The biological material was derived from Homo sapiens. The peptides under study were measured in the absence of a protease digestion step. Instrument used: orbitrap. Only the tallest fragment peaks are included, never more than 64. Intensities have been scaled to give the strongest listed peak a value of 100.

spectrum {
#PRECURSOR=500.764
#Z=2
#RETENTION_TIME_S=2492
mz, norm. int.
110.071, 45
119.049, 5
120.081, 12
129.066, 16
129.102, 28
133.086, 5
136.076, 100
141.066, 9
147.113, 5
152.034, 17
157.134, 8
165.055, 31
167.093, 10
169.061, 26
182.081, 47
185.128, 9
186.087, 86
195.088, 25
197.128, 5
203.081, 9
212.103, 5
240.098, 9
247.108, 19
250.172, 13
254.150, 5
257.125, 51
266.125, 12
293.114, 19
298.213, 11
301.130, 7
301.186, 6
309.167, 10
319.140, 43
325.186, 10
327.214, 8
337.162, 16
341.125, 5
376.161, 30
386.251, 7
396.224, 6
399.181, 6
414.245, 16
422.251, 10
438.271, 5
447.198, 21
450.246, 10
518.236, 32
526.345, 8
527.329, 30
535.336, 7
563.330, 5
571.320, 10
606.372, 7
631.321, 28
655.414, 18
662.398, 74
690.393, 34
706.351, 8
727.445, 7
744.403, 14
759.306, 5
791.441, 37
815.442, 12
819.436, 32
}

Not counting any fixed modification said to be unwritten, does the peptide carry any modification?
Negative.

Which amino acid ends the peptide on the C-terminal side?
Tyrosine [Y].

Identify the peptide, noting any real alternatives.
GQALLAAGHY
Probability: 0.99

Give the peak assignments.
Imm-H	110.071
internal AG	129.066
Imm-Y	136.076
internal AL-CO	157.134
internal GH-CO	167.093
b(2)-NH3	169.061
y(1)	182.081
internal AL	185.128
b(2)	186.087
internal GH	195.088
b(3)-NH3	240.098
b(3)	257.125
internal AGH	266.125
internal ALL	298.213
y(2)-H2O	301.130
y(2)	319.140
internal AAGH	337.162
y(3)	376.161
y(4)	447.198
y(5)	518.236
y(6)	631.321
y(7)	744.403
y(8)	815.442

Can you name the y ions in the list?
y1, y2, y3, y4, y5, y6, y7 and y8.

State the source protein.
Spectrin alpha chain, non-erythrocytic 1 (SPTAN1, Q13813), residues 424 to 433.

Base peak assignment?
The signal at m/z 136.076 corresponds to Imm-Y, namely the immonium ion of tyrosine.